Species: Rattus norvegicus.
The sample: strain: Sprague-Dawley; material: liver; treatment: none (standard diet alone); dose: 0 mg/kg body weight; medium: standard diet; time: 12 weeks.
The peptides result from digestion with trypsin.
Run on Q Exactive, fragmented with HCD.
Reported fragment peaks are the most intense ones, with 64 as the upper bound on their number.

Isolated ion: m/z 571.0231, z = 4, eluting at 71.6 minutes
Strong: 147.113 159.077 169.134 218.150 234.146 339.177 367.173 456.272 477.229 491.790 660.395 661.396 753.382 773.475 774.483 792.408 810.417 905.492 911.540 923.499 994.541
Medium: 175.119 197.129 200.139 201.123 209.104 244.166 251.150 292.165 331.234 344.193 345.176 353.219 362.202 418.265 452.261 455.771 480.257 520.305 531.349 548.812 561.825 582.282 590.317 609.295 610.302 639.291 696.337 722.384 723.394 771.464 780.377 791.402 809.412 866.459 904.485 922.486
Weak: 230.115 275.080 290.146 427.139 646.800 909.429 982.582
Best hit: YKPVC(+57.02)NQVEC(+57.02)HLYLN(+0.98)QSK [98%]
Modified residues: carbamidomethylation on C5, carbamidomethylation on C10 and deamidation on N15 | Molecular formula: C99H153N27O31S2 | Observed mass: 2280.063 Da | Order taken from the database: Y1-K2, P3-Q7, C10-H11
Peak annotations: 147.11: y1; 230.12: y4-H2O(2+); 234.15: y2; 292.17: b2; 344.19: y3-H2O; 345.18: y3-NH3; 362.20: y3; 427.14: internal-EC(+57.02)H; 477.23: y4; 582.28: y9(2+); 590.32: y5; 646.80: y10(2+); 696.34: y11(2+); 753.38: y6; 866.46: y7